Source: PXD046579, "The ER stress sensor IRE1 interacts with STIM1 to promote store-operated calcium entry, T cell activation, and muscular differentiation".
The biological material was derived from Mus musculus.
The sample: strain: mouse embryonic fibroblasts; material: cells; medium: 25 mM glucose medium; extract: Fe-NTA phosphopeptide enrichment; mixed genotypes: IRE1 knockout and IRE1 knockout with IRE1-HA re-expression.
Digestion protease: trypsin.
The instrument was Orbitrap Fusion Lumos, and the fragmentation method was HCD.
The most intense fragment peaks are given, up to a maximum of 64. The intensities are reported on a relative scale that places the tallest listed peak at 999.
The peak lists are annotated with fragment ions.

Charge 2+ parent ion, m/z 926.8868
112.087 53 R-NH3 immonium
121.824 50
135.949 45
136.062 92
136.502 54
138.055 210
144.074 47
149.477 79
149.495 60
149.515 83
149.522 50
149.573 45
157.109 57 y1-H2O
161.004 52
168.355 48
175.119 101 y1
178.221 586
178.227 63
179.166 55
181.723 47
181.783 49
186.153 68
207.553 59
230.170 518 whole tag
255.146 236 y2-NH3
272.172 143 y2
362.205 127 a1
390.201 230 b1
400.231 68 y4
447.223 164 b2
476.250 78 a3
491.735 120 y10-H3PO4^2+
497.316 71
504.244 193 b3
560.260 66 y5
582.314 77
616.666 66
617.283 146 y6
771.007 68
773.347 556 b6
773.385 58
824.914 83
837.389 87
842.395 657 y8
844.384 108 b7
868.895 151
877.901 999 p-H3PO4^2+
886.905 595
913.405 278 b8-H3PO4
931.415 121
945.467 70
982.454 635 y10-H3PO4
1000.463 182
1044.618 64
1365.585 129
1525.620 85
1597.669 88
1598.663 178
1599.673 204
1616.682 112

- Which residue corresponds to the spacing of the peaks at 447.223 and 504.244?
  For a gap of 57.021, the match is glycine (G), with residue mass 57.021.

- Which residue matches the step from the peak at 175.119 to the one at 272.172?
  Observed 97.053, residue mass 97.053, matched to proline (P).

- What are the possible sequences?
  [TMT6plex]-C[Carbamidomethyl]GGPGDAS[Phospho]PQGC[Carbamidomethyl]GAPR 99%

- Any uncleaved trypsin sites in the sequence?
  None present.

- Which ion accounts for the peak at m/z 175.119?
  The m/z 175.119 peak is y1, meaning the last residue (R), charge 1+.

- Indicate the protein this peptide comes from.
  Wee1-like protein kinase (Wee1, P47810), residues 143 to 158.